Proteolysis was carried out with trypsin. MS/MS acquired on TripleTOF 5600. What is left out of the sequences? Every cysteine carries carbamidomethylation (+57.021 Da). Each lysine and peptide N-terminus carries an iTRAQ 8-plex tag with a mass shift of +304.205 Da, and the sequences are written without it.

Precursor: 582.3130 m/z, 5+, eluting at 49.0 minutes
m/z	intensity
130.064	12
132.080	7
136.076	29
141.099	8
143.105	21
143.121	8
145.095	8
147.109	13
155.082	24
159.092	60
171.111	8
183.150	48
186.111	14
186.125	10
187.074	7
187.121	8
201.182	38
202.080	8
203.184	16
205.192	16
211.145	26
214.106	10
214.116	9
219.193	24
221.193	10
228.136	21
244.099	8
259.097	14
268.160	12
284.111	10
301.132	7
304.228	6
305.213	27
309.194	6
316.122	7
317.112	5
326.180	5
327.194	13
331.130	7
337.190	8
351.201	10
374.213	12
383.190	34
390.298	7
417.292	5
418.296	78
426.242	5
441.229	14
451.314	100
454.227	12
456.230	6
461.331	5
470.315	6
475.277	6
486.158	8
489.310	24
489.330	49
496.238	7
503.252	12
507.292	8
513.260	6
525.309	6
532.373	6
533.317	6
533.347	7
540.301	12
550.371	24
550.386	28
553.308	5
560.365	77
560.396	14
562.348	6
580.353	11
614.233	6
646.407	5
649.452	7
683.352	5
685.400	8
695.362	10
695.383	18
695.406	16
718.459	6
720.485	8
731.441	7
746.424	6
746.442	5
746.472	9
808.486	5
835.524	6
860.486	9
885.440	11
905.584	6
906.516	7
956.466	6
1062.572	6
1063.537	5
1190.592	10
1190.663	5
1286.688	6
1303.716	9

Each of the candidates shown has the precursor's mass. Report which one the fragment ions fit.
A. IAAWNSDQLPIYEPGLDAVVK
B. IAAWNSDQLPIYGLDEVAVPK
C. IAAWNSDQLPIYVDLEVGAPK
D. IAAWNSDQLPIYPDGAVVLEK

IAAWNSDQLPIYEPGLDAVVK, labeled A.

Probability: 99%
Peak identities: y1 at 451.314; y2 at 550.386; y3 at 649.452; y4 at 720.485; y5 at 835.524; b1 at 418.296; b2 at 489.330; b3 at 560.365; b4 at 746.442; b5 at 860.486; b8 at 1190.592; b9 at 1303.716; y2-NH3 at 533.347; b9-NH3 at 1286.688; a1 at 390.298; a2 at 461.331; a3 at 532.373; int PGLD at 383.190; int DQLP at 454.227; immonium Y at 136.076; immonium W at 159.092; tag ion at 305.213